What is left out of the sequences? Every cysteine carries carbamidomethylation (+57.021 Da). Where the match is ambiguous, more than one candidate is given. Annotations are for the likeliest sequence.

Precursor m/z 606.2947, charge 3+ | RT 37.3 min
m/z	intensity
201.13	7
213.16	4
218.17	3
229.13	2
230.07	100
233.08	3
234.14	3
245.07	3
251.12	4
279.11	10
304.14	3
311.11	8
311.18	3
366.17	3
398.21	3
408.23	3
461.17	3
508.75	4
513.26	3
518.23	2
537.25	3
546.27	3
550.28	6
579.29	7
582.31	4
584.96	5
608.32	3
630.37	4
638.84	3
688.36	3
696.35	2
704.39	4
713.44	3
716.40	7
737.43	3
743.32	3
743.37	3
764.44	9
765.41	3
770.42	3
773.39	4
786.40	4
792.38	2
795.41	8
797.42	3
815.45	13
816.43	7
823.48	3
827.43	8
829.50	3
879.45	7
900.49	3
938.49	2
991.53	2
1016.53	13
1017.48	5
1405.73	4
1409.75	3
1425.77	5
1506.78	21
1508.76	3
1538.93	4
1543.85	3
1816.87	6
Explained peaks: y_2-NH3 at 201.13; b_2 at 311.11; y_10^2 at 508.75; LFHD internal at 513.26; b_8-H2O^2 at 518.23; y_6 at 550.28; y_11^2 at 582.31; precursor-CH4SO^3 at 584.96; y_12^2 at 638.84; y_8 at 764.44; y_15-CH4SO^2 at 795.41; y_15^2 at 827.43; y_9 at 879.45; y_10 at 1016.53; y_13 at 1405.73; y_14 at 1506.78; precursor at 1816.87
ID: YM[+15.9949]TELFHDTLGFGAAK [near certain]
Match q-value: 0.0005; Precursor neutral mass: 1815.862 Da; Residues the ladder does not order: T9-L10, G11-K16

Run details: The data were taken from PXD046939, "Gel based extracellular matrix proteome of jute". The sample under study is from Corchorus olitorius. Sample conditions: strain: O-4; material: seedling. Digestion was done with trypsin. The mass spectrometer was TripleTOF 6600.